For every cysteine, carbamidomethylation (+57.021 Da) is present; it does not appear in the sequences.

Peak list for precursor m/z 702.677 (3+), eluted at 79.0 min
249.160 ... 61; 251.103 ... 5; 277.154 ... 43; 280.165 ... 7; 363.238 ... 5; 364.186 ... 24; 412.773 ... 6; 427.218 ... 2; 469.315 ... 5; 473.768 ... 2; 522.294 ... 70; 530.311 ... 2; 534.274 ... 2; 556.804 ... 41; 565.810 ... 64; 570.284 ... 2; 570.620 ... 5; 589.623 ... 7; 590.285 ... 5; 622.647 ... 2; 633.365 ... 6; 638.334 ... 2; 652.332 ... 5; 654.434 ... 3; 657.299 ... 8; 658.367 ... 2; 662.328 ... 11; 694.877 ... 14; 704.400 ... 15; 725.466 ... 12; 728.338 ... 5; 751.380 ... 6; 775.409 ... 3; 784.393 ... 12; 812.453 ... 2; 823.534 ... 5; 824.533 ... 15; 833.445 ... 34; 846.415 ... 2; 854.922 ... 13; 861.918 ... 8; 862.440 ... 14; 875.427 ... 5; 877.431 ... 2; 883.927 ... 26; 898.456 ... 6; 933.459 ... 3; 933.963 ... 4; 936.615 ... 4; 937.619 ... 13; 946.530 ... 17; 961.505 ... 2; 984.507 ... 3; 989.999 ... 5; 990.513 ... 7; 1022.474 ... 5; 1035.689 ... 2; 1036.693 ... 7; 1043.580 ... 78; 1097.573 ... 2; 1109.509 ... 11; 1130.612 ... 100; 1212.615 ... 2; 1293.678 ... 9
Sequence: LAQQYFFVSCSLQDMIR - 0.90
Modified residues: only the fixed ones
Calculated monoisotopic mass: 2105.0074 Da
Bonds covered: 8 of 16
Source protein: Glycogen phosphorylase (glgP, P73511)
Location: 300-316
Protein's organism: Synechocystis sp.
Neutral mass: 2105.009 Da
Order taken from the database: L1-F6, D14-R17
Assignments: y4 at 534.274, y5 at 662.328, y6 at 775.409, y7 at 862.440, y8 at 1022.474, y9 at 1109.509, b6 at 751.380, b7 at 898.456

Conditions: The specimen is from Synechocystis sp. PCC 6803 substr. GT-S. Peptides were produced with trypsin as the protease. Analysis was carried out on Q Exactive HF.